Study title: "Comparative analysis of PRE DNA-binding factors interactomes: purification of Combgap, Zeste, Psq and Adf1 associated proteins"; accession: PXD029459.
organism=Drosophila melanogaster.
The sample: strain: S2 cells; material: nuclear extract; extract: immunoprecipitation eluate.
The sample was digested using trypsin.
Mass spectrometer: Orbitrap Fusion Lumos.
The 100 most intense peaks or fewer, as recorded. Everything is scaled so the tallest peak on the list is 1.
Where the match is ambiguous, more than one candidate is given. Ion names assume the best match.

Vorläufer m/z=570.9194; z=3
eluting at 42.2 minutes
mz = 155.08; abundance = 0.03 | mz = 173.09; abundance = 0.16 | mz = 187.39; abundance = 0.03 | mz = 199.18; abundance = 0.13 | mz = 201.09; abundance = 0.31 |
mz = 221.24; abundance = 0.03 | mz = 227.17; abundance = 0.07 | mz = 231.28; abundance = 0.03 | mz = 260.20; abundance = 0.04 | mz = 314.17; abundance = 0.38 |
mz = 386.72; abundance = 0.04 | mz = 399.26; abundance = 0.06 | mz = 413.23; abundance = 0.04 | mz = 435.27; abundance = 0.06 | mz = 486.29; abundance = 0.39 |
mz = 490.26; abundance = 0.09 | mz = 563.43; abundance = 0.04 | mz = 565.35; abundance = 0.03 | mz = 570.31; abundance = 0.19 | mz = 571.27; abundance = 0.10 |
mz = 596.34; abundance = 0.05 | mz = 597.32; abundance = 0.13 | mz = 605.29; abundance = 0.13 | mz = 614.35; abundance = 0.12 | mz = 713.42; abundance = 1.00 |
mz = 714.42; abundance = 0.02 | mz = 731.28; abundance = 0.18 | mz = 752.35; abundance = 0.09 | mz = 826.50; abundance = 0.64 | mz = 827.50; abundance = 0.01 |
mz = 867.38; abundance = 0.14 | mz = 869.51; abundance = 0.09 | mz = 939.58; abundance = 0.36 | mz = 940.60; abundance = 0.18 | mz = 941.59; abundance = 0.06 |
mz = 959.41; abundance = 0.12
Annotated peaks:
b(6): 731.28
y(7): 867.38
y(5): 605.29
b(8): 959.41
y(4): 490.26
y(6): 752.35
Possible sequences:
  KNDEDEIDFDDLSR	0.90
PTMs: none
Elemental formula: C70H107N19O31
Calculated monoisotopic mass: 1709.7380 Da
Precursor error: -1.0 ppm
Explained intensity: 13%
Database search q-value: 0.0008
Source protein: IST1 homolog (Ist1, Q9VRY6)
Protein positions: 395-408
Protein's organism: Drosophila melanogaster
Precursor neutral mass: 1709.736 Da
Residues the ladder does not order: K1-E6, D11-R14